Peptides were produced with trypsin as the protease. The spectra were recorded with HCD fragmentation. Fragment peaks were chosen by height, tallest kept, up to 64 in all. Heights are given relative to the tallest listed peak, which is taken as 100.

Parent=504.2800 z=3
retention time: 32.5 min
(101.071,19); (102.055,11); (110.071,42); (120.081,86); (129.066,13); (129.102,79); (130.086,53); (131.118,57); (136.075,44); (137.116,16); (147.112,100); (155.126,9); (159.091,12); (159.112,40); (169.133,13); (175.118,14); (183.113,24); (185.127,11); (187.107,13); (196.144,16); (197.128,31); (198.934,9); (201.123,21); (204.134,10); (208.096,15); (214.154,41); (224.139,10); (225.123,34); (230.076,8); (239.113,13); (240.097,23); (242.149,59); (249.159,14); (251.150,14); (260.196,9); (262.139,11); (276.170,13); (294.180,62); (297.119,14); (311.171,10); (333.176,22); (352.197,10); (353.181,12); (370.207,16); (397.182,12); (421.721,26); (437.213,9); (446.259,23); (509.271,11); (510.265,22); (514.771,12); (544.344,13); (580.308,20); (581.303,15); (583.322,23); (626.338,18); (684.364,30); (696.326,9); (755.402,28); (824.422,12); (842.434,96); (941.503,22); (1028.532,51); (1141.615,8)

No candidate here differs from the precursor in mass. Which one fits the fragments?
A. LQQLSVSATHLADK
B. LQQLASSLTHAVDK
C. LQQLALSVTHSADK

Best fit: A

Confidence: almost certain
Marked peaks: 101.071 (imm Q), 110.071 (imm H), 129.102 (y1-H2O), 130.086 (y1-NH3), 147.112 (y1), 159.112 (int SV-CO), 183.113 (int LS-H2O), 185.127 (int LA), 187.107 (int SV), 201.123 (int LS), 214.154 (a2), 224.139 (b2-H2O), 225.123 (b2-NH3), 239.113 (int TH), 242.149 (b2), 251.150 (int HL), 262.139 (y2), 333.176 (y3), 352.197 (b3-H2O), 353.181 (b3-NH3), 370.207 (b3), 397.182 (int SATH), 421.721 (y8^2+), 437.213 (int HLAD), 446.259 (y4), 514.771 (y10^2+), 583.322 (y5), 626.338 (y12-H2O^2+), 684.364 (y6), 755.402 (y7), 824.422 (y8-H2O), 842.434 (y8), 941.503 (y9), 1028.532 (y10), 1141.615 (y11)